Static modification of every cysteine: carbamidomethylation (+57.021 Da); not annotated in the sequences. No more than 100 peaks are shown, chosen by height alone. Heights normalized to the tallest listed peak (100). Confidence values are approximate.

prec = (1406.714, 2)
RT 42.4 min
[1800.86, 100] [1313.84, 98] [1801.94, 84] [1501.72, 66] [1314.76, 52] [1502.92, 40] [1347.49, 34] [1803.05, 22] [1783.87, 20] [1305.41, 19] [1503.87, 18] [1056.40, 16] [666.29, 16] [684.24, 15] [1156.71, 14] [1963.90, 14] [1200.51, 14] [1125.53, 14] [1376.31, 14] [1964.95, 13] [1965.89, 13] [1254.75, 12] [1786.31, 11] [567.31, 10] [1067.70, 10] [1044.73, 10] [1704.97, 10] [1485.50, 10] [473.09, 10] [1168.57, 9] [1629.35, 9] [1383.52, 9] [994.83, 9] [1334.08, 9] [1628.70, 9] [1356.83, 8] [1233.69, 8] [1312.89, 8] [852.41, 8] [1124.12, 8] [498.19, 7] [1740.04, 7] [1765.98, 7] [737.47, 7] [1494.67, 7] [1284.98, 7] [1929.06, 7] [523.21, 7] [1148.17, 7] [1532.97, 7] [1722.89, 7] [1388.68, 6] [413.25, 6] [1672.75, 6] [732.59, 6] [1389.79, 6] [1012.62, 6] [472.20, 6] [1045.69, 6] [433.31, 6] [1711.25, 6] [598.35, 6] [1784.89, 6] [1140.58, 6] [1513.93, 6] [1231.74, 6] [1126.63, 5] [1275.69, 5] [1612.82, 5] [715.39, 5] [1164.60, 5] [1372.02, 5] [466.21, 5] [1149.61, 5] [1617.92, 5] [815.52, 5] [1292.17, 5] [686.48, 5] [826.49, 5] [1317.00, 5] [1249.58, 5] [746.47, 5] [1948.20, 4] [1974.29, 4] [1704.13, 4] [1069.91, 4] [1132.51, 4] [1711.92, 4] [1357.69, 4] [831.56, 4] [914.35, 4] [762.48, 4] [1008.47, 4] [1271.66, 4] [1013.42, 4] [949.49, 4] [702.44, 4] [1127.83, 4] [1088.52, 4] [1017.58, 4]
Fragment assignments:
433.31 y4
746.47 y7
1044.73 y10
1501.72 y15
852.41 y17++
1800.86 y18
1963.90 y19
1056.40 y20++
1313.84 y25++
702.44 b7
1783.87 y18-NH3
684.24 b7-H2O
1168.57 a11
1045.69 y10 13C
1784.89 y18-NH3 13C
1801.94 y18 13C
1964.95 y19 13C
What it could be:
1. SVPMSTVFYPSDGVATEKAVELAANTK	0.90
Mods: none
Backbone bonds with an ion: 9 of 26
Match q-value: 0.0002
Organism: Rattus norvegicus
Residues the ladder does not order: S1-V2, P3-V7, S11-D12, G13-E17, K18-V20, E21-A23, A24-K27

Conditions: The sample analysed here came from Rattus norvegicus. The sample: strain: Brown Norway; material: retina. For digestion, trypsin was used. Acquisition was done on LTQ Orbitrap Velos. Fragment masses are of low resolution, good to about 0.5 m/z.